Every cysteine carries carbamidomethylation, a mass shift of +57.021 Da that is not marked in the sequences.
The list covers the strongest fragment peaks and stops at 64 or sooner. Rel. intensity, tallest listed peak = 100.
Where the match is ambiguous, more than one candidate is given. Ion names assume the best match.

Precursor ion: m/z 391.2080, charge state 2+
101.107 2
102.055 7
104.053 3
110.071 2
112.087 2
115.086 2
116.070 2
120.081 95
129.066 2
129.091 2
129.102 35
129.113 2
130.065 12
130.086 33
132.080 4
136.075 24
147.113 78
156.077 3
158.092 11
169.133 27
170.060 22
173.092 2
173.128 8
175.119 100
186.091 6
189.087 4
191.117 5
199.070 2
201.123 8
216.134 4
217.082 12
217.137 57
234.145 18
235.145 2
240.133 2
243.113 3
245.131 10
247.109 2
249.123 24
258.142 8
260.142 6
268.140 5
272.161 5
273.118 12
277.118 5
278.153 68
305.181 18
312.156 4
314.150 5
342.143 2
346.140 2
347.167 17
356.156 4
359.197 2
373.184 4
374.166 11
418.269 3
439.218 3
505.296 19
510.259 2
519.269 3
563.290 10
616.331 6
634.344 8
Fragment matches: 101.107 = immonium K; 102.055 = immonium E; 120.081 = immonium F; 129.102 = y(1)-H2O; 130.086 = y(1)-NH3; 147.113 = y(1); 201.123 = y(4)-NH3^2; 216.134 = y(2)-H2O; 234.145 = y(2); 249.123 = a(2); 272.161 = SIA internal; 277.118 = b(2); 305.181 = y(3); 346.140 = b(3)-H2O; 418.269 = y(4); 505.296 = y(5); 616.331 = y(6)-H2O; 634.344 = y(6)
First choice: FESIASK (0.99)
PTMs: none; Molecular formula: C35H56N8O12; Explained intensity: 42%; Bond coverage: 6 of 6; Neutral mass: 780.401 Da

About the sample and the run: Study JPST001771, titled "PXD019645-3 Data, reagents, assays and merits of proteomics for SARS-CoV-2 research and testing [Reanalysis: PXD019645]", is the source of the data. Digestion of the proteins employed trypsin. The mass spectrometer used for acquisition was Orbitrap Fusion Lumos.